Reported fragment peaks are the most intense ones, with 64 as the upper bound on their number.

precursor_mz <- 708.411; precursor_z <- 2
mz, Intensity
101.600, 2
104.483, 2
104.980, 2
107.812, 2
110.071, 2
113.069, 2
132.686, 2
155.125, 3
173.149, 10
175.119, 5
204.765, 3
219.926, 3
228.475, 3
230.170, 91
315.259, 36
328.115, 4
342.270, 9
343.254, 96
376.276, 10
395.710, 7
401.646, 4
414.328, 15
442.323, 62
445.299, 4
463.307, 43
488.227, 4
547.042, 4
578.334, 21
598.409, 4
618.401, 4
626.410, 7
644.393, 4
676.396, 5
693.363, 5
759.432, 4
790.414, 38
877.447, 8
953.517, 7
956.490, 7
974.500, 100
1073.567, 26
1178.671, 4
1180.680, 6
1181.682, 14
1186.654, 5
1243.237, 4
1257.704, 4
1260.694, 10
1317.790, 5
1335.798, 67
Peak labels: 230.17 intact tag, 315.26 a1, 328.12 int(PDD), 343.25 b1, 376.28 y1, 395.71 y5++, 414.33 a2, 442.32 b2, 445.30 y2-H2O, 463.31 y2, 578.33 y3, 598.41 a4, 626.41 b4, 693.36 y4, 790.41 y5, 877.45 y6, 953.52 b7, 956.49 y7-H2O, 974.50 y7, 1073.57 y8
Potential peptides:
1) [TMT6plex]-IVPSPDDSK[TMT6plex]: almost certain
PTMs: a TMT 6/10/11-plex tag on the N-terminus and a TMT 6/10/11-plex tag on K9
Chemical formula: C57[13C]8H108N12[15N]2O20
Calculated monoisotopic mass: 1414.8073 Da
Share of listed intensity explained: 75%
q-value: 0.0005
Measured neutral mass: 1414.807 Da

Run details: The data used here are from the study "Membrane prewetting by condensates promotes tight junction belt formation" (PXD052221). Source species: Canis lupus familiaris. Experimental condition: strain: MDCK-II. Proteins were cut into peptides with trypsin. Measurements were performed with Orbitrap Fusion Lumos as the instrument.